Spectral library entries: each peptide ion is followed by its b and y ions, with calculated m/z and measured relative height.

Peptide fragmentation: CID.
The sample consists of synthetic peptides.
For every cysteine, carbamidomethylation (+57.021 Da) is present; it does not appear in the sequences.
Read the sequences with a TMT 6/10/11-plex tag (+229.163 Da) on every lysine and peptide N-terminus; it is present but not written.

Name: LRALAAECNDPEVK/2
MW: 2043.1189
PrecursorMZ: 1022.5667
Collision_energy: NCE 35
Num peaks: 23
376.276 8 y1
475.344 9 y2
499.355 1 b2
545.774 1 y7 2+
604.387 1 y3
672.351 3 b10 2+
683.477 3 b4
701.440 83 y4
737.874 2 y11 2+
754.514 2 b5
785.398 2 b12 2+
816.466 2 y5
825.551 1 b6
834.932 4 b13 2+
851.443 3 y13 2+
954.593 6 b7
1090.540 2 y7
1219.583 1 y8
1228.667 1 b9
1343.694 100 b10
1474.741 1 y11
1569.789 5 b12
1668.858 5 b13

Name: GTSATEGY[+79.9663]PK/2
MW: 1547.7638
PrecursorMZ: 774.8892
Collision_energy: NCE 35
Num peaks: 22
287.192 5 b1
376.276 18 y1
388.239 11 b2
451.715 1 y5 2+
473.328 100 y2
475.271 18 b3
502.239 1 y6 2+
537.757 2 y7 2+
546.308 29 b4
581.273 2 y8 2+
631.797 4 y9 2+
647.356 33 b5
716.358 11 y3
776.399 3 b6
833.420 14 b7
902.422 2 y5
1003.470 25 y6
1074.507 8 y7
1076.450 46 b8
1161.539 10 y8
1173.503 6 b9
1262.587 3 y9

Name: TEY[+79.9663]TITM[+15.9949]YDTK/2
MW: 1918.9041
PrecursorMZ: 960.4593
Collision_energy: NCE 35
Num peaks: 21
331.218 5 b1
376.276 21 y1
460.260 11 b2
477.323 100 y2
592.350 12 y3
703.290 8 b3
730.833 15 y9 2+
755.414 25 y4
804.338 8 b4
902.449 62 y5
917.422 23 b5
1003.497 17 y6
1018.470 7 b6
1116.581 6 y7
1165.505 5 b7
1217.629 8 y8
1328.568 6 b8
1443.595 45 b9
1460.658 8 y9
1544.643 5 b10
1589.701 2 y10

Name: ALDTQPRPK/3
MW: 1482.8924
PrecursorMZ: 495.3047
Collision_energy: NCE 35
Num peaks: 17
237.168 3 y2 2+
301.207 3 b1
363.745 5 y4 2+
376.276 5 y1
414.291 4 b2
427.774 2 y5 2+
473.328 38 y2
478.298 100 y6 2+
506.293 3 b7 2+
529.318 64 b3
535.811 2 y7 2+
554.819 1 b8 2+
592.353 4 y8 2+
629.430 2 y3
630.366 3 b4
726.482 2 y4
758.425 6 b5

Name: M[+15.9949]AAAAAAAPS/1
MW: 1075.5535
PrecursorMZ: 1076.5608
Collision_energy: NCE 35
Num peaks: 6
519.280 2 b3
590.317 3 b4
661.354 7 b5
732.391 13 b6
803.428 32 b7
874.465 100 b8

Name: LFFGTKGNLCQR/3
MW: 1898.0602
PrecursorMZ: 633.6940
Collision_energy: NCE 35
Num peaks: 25
288.650 2 y4 2+
303.178 3 y2
343.254 39 b1
345.671 2 y5 2+
374.182 4 y6 2+
463.208 10 y3
490.323 34 b2
552.811 21 y7 2+
576.292 5 y4
576.863 47 b6 2+
603.335 62 y8 2+
605.373 32 b7 2+
637.391 4 b3
662.395 76 b8 2+
690.335 4 y5
694.413 7 b4
705.380 60 y10 2+
718.937 33 b9 2+
747.357 26 y6
778.914 100 y11 2+
795.460 8 b5
798.952 55 b10 2+
862.982 92 b11 2+
1104.615 2 y7
1262.684 2 y9

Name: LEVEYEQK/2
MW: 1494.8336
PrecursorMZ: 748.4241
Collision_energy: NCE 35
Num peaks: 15
343.254 35 b1
376.276 37 y1
472.297 100 b2
504.334 65 y2
571.365 45 b3
577.301 2 y7 2+
633.377 33 y3
700.408 85 b4
796.440 77 y4
863.471 29 b5
925.483 59 y5
992.514 60 b6
1024.551 63 y6
1120.572 26 b7
1153.594 52 y7